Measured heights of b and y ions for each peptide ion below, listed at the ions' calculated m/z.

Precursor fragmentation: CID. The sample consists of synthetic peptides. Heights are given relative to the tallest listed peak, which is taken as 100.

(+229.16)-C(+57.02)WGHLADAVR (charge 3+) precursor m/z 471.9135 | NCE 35
#1 175.119 / 5 (y1+)
#2 230.629 / 3 (y4++)
#3 274.187 / 2 (y2+)
#4 322.690 / 1 (y6++)
#5 345.224 / 20 (y3+)
#6 385.684 / 100 (b4++)
#7 390.201 / 4 (b1+)
#8 391.219 / 9 (y7++)
#9 419.730 / 3 (y8++)
#10 442.226 / 41 (b5++)
#11 460.251 / 20 (y4+)
#12 477.745 / 2 (b6++)
#13 512.770 / 2 (y9++)
#14 531.289 / 77 (y5+)
#15 535.258 / 31 (b7++)
#16 570.777 / 17 (b8++)
#17 576.280 / 8 (b2+)
#18 620.311 / 6 (b9++)
#19 633.302 / 27 (b3+)
#20 644.373 / 54 (y6+)
#21 770.361 / 14 (b4+)
#22 781.432 / 1 (y7+)

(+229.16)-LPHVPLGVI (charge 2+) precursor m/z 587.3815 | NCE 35
#1 338.721 / 22 (b4++)
#2 343.254 / 8 (b1+)
#3 367.732 / 19 (y7++)
#4 387.247 / 4 (b5++)
#5 443.789 / 15 (b6++)
#6 472.300 / 46 (b7++)
#7 498.329 / 44 (y5+)
#8 521.834 / 100 (b8++)
#9 577.366 / 12 (b3+)
#10 597.397 / 4 (y6+)
#11 676.434 / 86 (b4+)
#12 831.509 / 2 (y8+)
#13 943.593 / 1 (b7+)

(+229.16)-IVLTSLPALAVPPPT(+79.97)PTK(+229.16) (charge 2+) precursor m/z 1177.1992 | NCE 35
#1 343.254 / 2 (b1+)
#2 376.276 / 4 (y1+)
#3 442.323 / 1 (b2+)
#4 555.407 / 3 (b3+)
#5 574.376 / 23 (y3+)
#6 656.454 / 4 (b4+)
#7 700.891 / 1 (y11++)
#8 743.486 / 8 (b5+)
#9 749.418 / 2 (y12++)
#10 755.390 / 3 (y4+)
#11 849.476 / 1 (y14++)
#12 852.443 / 6 (y5+)
#13 856.570 / 36 (b6+)
#14 900.000 / 2 (y15++)
#15 949.496 / 27 (y6+)
#16 953.623 / 2 (b7+)
#17 956.542 / 1 (y16++)
#18 1006.076 / 2 (y17++)
#19 1024.660 / 5 (b8+)
#20 1046.548 / 85 (y7+)
#21 1137.745 / 21 (b9+)
#22 1145.617 / 18 (y8+)
#23 1208.782 / 22 (b10+)
#24 1216.654 / 5 (y9+)
#25 1307.850 / 100 (b11+)
#26 1400.775 / 4 (y11+)
#27 1404.903 / 2 (b12+)
#28 1497.828 / 11 (y12+)
#29 1697.944 / 2 (y14+)
#30 1978.123 / 1 (b17+)

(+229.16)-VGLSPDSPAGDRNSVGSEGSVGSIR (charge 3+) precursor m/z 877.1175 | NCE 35
#1 329.239 / 5 (b1+)
#2 386.260 / 6 (b2+)
#3 432.257 / 1 (y4+)
#4 499.344 / 10 (b3+)
#5 567.791 / 1 (y12++)
#6 586.376 / 15 (b4+)
#7 675.378 / 12 (y7+)
#8 691.367 / 4 (b12++)
#9 702.863 / 34 (y14++)
#10 748.389 / 2 (b13++)
#11 760.377 / 1 (y15++)
#12 788.887 / 3 (y16++)
#13 791.905 / 2 (b14++)
#14 798.456 / 76 (b6+)
#15 804.421 / 2 (y8+)
#16 824.406 / 3 (y17++)
#17 841.439 / 4 (b15++)
#18 885.488 / 4 (b7+)
#19 891.453 / 2 (y9+)
#20 913.466 / 2 (b17++)
#21 916.448 / 100 (y19++)
#22 948.474 / 8 (y10+)
#23 973.962 / 2 (y20++)
#24 977.987 / 10 (b18++)
#25 1006.498 / 2 (b19++)
#26 1022.488 / 6 (y21++)
#27 1047.543 / 3 (y11+)
#28 1050.014 / 3 (b20++)
#29 1053.578 / 2 (b9+)
#30 1066.004 / 10 (y22++)
#31 1099.548 / 3 (b21++)
#32 1122.546 / 3 (y23++)
#33 1128.059 / 3 (b22++)
#34 1134.575 / 4 (y12+)
#35 1151.057 / 24 (y24++)
#36 1171.575 / 5 (b23++)
#37 1225.626 / 10 (b11+)
#38 1228.117 / 6 (b24++)
#39 1248.618 / 5 (y13+)

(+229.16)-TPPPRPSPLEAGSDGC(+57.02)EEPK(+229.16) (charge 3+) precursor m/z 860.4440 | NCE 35
#1 331.218 / 20 (b1+)
#2 376.276 / 7 (y1+)
#3 389.742 / 1 (b5++)
#4 473.328 / 44 (y2+)
#5 474.737 / 10 (y6++)
#6 481.785 / 2 (b7++)
#7 530.311 / 2 (b8++)
#8 586.853 / 1 (b9++)
#9 602.371 / 9 (y3+)
#10 604.277 / 2 (y9++)
#11 651.374 / 20 (b10++)
#12 686.893 / 3 (b11++)
#13 715.404 / 2 (b12++)
#14 731.414 / 4 (y4+)
#15 758.920 / 5 (b13++)
#16 778.477 / 2 (b5+)
#17 809.385 / 3 (y13++)
#18 816.433 / 100 (b14++)
#19 844.944 / 10 (b15++)
#20 875.530 / 1 (b6+)
#21 891.444 / 2 (y5+)
#22 924.959 / 3 (b16++)
#23 948.466 / 53 (y6+)
#24 989.481 / 11 (b17++)
#25 1028.004 / 7 (y17++)
#26 1054.002 / 32 (b18++)
#27 1063.493 / 4 (y7+)
#28 1076.531 / 6 (y18++)
#29 1102.528 / 4 (b19++)
#30 1125.057 / 95 (y19++)
#31 1150.525 / 2 (y8+)
#32 1207.546 / 2 (y9+)
#33 1278.583 / 7 (y10+)
#34 1301.741 / 9 (b10+)
#35 1407.626 / 1 (y11+)
#36 1631.859 / 1 (b14+)

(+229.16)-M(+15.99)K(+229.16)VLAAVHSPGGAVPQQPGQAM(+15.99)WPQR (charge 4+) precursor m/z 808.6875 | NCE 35
#1 400.230 / 8 (y3+)
#2 541.653 / 2 (b12+++)
#3 543.761 / 46 (y9++)
#4 565.332 / 21 (b13+++)
#5 586.310 / 7 (y4+)
#6 594.383 / 2 (b7++)
#7 598.355 / 66 (b14+++)
#8 607.790 / 4 (y10++)
#9 630.706 / 2 (b15+++)
#10 662.912 / 3 (b8++)
#11 673.392 / 15 (b16+++)
#12 706.428 / 9 (b9++)
#13 716.078 / 100 (b17+++)
#14 720.346 / 52 (y12++)
#15 733.345 / 4 (y5+)
#16 734.464 / 2 (b2+)
#17 748.429 / 2 (b18+++)
#18 754.955 / 5 (b10++)
#19 762.711 / 1 (y22+++)
#20 769.880 / 5 (y13++)
#21 783.466 / 1 (b11++)
#22 800.406 / 1 (y23+++)
#23 833.532 / 5 (b3+)
#24 847.495 / 5 (b13++)
#25 882.814 / 10 (b22+++)
#26 897.029 / 82 (b14++)
#27 910.947 / 2 (y17++)
#28 932.441 / 2 (y7+)
#29 944.840 / 7 (b23+++)
#30 945.555 / 8 (b15++)
#31 954.463 / 2 (y18++)
#32 989.462 / 3 (y8+)
#33 1009.585 / 14 (b16++)
#34 1019.877 / 3 (b25+++)
#35 1022.992 / 1 (y19++)
#36 1073.614 / 48 (b17++)
#37 1086.515 / 44 (y9+)
#38 1088.690 / 8 (b6+)
#39 1214.573 / 4 (y10+)
#40 1439.685 / 11 (y12+)

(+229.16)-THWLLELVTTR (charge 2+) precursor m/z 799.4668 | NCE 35
#1 276.167 / 2 (y2+)
#2 331.218 / 12 (b1+)
#3 359.708 / 2 (y6++)
#4 377.214 / 8 (y3+)
#5 440.766 / 10 (b5++)
#6 468.277 / 19 (b2+)
#7 472.792 / 8 (y8++)
#8 476.283 / 4 (y4+)
#9 505.287 / 33 (b6++)
#10 561.829 / 15 (b7++)
#11 589.367 / 33 (y5+)
#12 611.363 / 3 (b8++)
#13 634.362 / 10 (y10++)
#14 654.356 / 19 (b3+)
#15 661.887 / 3 (b9++)
#16 718.409 / 28 (y6+)
#17 767.440 / 100 (b4+)
#18 831.493 / 24 (y7+)
#19 880.524 / 17 (b5+)
#20 944.578 / 42 (y8+)
#21 1009.567 / 28 (b6+)
#22 1122.651 / 14 (b7+)
#23 1130.657 / 39 (y9+)
#24 1221.719 / 17 (b8+)
#25 1267.716 / 29 (y10+)
#26 1423.815 / 2 (b10+)

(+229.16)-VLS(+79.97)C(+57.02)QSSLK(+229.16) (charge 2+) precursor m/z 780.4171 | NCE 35
#1 329.239 / 69 (b1+)
#2 332.216 / 2 (y4++)
#3 376.276 / 78 (y1+)
#4 442.323 / 46 (b2+)
#5 476.260 / 3 (y6++)
#6 489.360 / 30 (y2+)
#7 576.392 / 42 (y3+)
#8 609.321 / 10 (b3+)
#9 616.301 / 11 (y8++)
#10 663.424 / 51 (y4+)
#11 769.352 / 13 (b4+)
#12 791.482 / 12 (y5+)
#13 897.410 / 37 (b5+)
#14 951.513 / 100 (y6+)
#15 984.442 / 12 (b6+)
#16 1071.474 / 1 (b7+)
#17 1118.511 / 22 (y7+)
#18 1184.558 / 9 (b8+)
#19 1231.595 / 20 (y8+)

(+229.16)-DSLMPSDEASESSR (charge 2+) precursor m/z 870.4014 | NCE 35
#1 345.197 / 19 (b1+)
#2 349.183 / 9 (y3+)
#3 432.229 / 22 (b2+)
#4 478.226 / 1 (y4+)
#5 545.313 / 53 (b3+)
#6 565.258 / 3 (y5+)
#7 636.295 / 22 (y6+)
#8 676.354 / 86 (b4+)
#9 698.306 / 1 (y13++)
#10 765.337 / 69 (y7+)
#11 773.406 / 2 (b5+)
#12 860.439 / 2 (b6+)
#13 880.364 / 3 (y8+)
#14 967.396 / 5 (y9+)
#15 975.465 / 58 (b7+)
#16 1064.449 / 100 (y10+)
#17 1104.508 / 17 (b8+)
#18 1175.545 / 6 (b9+)
#19 1195.490 / 28 (y11+)
#20 1262.577 / 3 (b10+)
#21 1308.574 / 9 (y12+)
#22 1391.620 / 10 (b11+)
#23 1395.606 / 25 (y13+)
#24 1478.652 / 2 (b12+)
#25 1565.684 / 4 (b13+)